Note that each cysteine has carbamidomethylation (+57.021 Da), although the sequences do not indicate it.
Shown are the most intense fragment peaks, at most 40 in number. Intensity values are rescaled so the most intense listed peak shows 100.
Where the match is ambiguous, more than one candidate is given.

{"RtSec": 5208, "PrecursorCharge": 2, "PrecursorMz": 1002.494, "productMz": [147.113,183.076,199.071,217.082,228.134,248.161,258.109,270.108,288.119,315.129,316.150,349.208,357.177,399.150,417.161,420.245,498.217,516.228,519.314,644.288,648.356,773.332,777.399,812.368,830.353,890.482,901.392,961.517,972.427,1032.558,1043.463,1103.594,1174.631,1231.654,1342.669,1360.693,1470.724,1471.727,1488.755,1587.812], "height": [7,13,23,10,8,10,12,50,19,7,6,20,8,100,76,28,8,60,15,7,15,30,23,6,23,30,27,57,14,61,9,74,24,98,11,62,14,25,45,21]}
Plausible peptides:
#1 [+42.0106]-SASEVQEGAAAALEEVATTK: confident, 99%
Modified residues: acetylation on the N-terminus
Theoretical neutral mass: 2002.9695 Da
Bonds covered: 17 of 19
Organism: Sordaria macrospora
Fragment matches:
- 147.113: y1
- 183.076: b2-18
- 199.071: int(SE-18)
- 217.082: int(SE)
- 228.134: int(VQ)
- 248.161: y2
- 258.109: int(QE)
- 270.108: b3-18
- 288.119: b3
- 315.129: int(QEG)
- 316.150: int(SEV)
- 349.208: y3
- 357.177: int(EVQ)
- 399.150: b4-18
- 417.161: b4
- 420.245: y4
- 498.217: b5-18
- 516.228: b5
- 519.314: y5
- 644.288: b6
- 648.356: y6
- 773.332: b7
- 777.399: y7
- 830.353: b8
- 890.482: y8
- 901.392: b9
- 961.517: y9
- 972.427: b10
- 1032.558: y10
- 1043.463: b11
- 1103.594: y11
- 1174.631: y12
- 1231.654: y13
- 1360.693: y14
- 1471.727: y15-17
- 1488.755: y15
- 1587.812: y16

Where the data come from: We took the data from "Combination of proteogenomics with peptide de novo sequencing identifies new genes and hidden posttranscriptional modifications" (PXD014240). Sample: Sordaria macrospora. Sample conditions: strain: R19027 (wild type); genotype: wild type; genome: PRJNA391581; material: mycelium; time: 7 days; medium: BMM liquid medium; method: trypsin digestion, pH 8. Proteins were cut into peptides with trypsin.